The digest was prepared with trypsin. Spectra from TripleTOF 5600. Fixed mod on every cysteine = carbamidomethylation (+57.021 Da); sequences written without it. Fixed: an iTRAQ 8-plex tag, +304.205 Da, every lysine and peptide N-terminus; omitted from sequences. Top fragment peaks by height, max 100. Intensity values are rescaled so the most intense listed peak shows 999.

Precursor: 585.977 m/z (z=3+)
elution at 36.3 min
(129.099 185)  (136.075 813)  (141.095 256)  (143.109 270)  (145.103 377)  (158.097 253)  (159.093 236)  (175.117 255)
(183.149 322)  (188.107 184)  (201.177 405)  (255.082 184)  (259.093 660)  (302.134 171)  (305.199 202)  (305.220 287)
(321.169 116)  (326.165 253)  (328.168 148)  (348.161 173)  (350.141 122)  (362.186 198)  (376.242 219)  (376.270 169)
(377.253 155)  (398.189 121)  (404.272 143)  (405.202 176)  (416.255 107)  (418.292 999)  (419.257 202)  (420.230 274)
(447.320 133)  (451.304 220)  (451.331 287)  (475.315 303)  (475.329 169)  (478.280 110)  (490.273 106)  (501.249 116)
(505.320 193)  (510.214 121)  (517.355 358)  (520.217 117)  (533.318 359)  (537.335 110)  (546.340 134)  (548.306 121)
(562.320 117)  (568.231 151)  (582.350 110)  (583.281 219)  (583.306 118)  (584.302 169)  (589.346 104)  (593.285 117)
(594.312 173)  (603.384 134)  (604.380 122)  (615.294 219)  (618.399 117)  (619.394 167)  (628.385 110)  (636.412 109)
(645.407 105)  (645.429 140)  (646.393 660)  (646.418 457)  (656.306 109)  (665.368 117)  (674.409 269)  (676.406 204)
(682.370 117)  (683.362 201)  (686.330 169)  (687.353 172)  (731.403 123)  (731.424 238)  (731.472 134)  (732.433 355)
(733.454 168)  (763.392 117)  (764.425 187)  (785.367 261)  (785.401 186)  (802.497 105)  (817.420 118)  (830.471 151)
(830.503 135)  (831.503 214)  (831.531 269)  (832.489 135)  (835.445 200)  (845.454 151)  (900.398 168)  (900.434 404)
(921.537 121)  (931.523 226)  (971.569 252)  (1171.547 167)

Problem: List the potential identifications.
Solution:
1. LVEPLDVANYYR (99%)

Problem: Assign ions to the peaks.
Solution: {"y1 +R": 175.117, "y3 +YY": 501.249, "y4 +N": 615.294, "y5 +A": 686.330, "y6 +V": 785.401, "y7 +D": 900.434, "b1 +L": 418.292, "b2 +V": 517.355, "b3 +E": 646.418, "b6 +PLD": 971.569, "b3-18": 628.385, "imm(Y)": 136.075}

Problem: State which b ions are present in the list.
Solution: b1, b2, b3 and b6.

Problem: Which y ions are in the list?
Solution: y1, y3, y4, y5, y6 and y7.

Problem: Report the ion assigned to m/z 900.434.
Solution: The peak at m/z 900.434 comes from y7, that is, the last 7 residues (DVANYYR), charge 1+.

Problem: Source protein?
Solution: Uncharacterized protein (Ahy_B05g076170, A0A444Z2R4), residues 501 to 512; the same sequence is also encoded elsewhere (other genes: 3).